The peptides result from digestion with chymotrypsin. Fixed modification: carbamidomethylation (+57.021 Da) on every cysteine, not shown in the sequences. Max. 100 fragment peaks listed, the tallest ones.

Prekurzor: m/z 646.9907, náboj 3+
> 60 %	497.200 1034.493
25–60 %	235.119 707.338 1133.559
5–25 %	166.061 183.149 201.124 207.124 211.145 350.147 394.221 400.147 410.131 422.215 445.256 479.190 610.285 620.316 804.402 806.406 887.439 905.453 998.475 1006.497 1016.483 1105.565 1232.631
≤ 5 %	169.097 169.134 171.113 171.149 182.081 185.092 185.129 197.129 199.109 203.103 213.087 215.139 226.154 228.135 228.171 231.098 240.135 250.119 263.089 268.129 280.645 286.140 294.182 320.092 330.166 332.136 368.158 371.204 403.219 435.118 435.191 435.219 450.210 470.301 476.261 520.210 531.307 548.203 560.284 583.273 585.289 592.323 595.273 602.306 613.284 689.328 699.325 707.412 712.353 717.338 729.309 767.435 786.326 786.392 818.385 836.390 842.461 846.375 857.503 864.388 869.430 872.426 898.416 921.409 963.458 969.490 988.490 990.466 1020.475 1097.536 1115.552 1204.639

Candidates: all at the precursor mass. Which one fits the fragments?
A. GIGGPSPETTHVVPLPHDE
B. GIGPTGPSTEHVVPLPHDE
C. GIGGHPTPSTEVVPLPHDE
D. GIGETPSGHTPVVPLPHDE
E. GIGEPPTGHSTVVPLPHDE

C
Number of matched b and y ions: 11 for A, 11 for B, 15 for C, 13 for D and 11 for E.

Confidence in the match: 99%
Labelled peaks: 169.134 (int. VP-CO), 171.113 (b2), 183.149 (int. PL-CO), 185.092 (int. PS), 197.129 (int. VP), 199.109 (int. PT), 203.103 (int. TE-CO), 207.124 (int. HP-CO), 211.145 (int. PL), 213.087 (int. TE-H2O), 228.135 (b3), 231.098 (int. TE), 235.119 (int. HP), 263.089 (y2), 268.129 (int. TPS-H2O), 286.140 (int. TPS), 330.166 (int. TEV), 350.147 (int. PHD), 394.221 (a5), 400.147 (y3), 422.215 (b5), 445.256 (int. PLPH), 479.190 (y4-H2O), 497.200 (y4), 560.284 (int. PLPHD), 592.323 (a7), 602.306 (b7-H2O), 610.285 (y5), 613.284 (int. PTPSTE), 620.316 (b7), 689.328 (y6-H2O), 707.338 (y6), 786.392 (b9-H2O), 804.402 (b9), 806.406 (y7), 887.439 (b10-H2O), 905.453 (b10), 1006.497 (a11), 1016.483 (b11-H2O), 1034.493 (b11), 1105.565 (a12), 1115.552 (b12-H2O), 1133.559 (b12), 1204.639 (a13), 1232.631 (b13)